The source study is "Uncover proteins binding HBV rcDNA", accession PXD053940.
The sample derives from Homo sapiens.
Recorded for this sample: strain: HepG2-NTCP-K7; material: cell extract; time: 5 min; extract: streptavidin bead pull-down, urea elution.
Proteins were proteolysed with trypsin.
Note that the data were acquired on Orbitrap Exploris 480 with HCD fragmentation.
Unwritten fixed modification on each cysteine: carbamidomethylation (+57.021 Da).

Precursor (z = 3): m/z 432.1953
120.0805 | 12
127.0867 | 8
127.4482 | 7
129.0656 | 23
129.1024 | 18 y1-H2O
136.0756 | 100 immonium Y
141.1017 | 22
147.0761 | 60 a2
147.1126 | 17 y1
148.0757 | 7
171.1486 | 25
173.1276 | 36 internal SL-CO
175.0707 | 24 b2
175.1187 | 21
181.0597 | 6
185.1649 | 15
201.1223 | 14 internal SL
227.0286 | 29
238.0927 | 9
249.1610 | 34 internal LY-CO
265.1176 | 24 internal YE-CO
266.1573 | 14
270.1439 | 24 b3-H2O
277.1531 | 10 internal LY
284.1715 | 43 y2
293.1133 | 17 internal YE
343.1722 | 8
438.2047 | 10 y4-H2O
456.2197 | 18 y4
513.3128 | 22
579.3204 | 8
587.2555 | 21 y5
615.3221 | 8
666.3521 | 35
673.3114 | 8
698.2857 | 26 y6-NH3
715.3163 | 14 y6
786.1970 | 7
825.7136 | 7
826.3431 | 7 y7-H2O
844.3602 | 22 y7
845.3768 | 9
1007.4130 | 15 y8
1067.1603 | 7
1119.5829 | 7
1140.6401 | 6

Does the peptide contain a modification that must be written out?
Negative.

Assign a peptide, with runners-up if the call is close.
{"SSLYEQMGDHK": "99%"}

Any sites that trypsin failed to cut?
The peptide contains none.

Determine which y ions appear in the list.
y1, y2, y4, y5, y6, y7 and y8.